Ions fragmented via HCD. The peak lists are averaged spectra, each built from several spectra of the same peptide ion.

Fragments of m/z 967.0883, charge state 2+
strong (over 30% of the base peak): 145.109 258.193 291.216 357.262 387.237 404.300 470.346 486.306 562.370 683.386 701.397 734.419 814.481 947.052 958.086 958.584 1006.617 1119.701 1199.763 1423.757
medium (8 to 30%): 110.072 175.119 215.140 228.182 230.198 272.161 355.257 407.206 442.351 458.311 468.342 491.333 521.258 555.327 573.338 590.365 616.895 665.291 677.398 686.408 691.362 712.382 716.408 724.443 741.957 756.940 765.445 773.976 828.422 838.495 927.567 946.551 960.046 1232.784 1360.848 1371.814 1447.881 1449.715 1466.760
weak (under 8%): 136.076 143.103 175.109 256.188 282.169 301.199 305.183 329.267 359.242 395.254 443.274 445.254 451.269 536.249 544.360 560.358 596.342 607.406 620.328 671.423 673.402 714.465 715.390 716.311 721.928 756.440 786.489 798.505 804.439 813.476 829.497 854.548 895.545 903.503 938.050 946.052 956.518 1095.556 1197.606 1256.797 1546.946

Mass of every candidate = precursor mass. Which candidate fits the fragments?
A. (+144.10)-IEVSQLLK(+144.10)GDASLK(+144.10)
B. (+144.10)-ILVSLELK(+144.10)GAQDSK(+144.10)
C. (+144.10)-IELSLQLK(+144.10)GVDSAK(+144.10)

Result: A, (+144.10)-IEVSQLLK(+144.10)GDASLK(+144.10).

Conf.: high
Peak annotations:
| m/z | ion |
|---|---|
| 291.216 | y1+ |
| 404.300 | y2+ |
| 491.333 | y3+ |
| 562.370 | y4+ |
| 677.398 | y5+ |
| 734.419 | y6+ |
| 1006.617 | y7+ |
| 1119.701 | y8+ |
| 560.358 | y8++ |
| 1232.784 | y9+ |
| 616.895 | y9++ |
| 1360.848 | y10+ |
| 1447.881 | y11+ |
| 724.443 | y11++ |
| 1546.946 | y12+ |
| 773.976 | y12++ |
| 838.495 | y13++ |
| 258.193 | b1+ |
| 387.237 | b2+ |
| 486.306 | b3+ |
| 573.338 | b4+ |
| 701.397 | b5+ |
| 814.481 | b6+ |
| 927.567 | b7+ |
| 1199.763 | b8+ |
| 1371.814 | b10+ |
| 686.408 | b10++ |
| 721.928 | b11++ |
| 765.445 | b12++ |
| 544.360 | y4-H2O+ |
| 716.408 | y6-H2O+ |
| 829.497 | y13-H2O++ |
| 555.327 | b4-H2O+ |
| 683.386 | b5-H2O+ |
| 756.440 | b12-H2O++ |
| 813.476 | b13-NH3++ |
| 230.198 | a1+ |
| 359.242 | a2+ |
| 458.311 | a3+ |
| 673.402 | a5+ |
| 786.489 | a6+ |
| 958.086 | parent-H2O++ |
| 958.584 | parent-NH3++ |
| 272.161 | internal-ASL |
| 445.254 | internal-K(+144.10)GD |
| 145.109 | whole tag |
| 756.940 | b12-H2O++ isotope |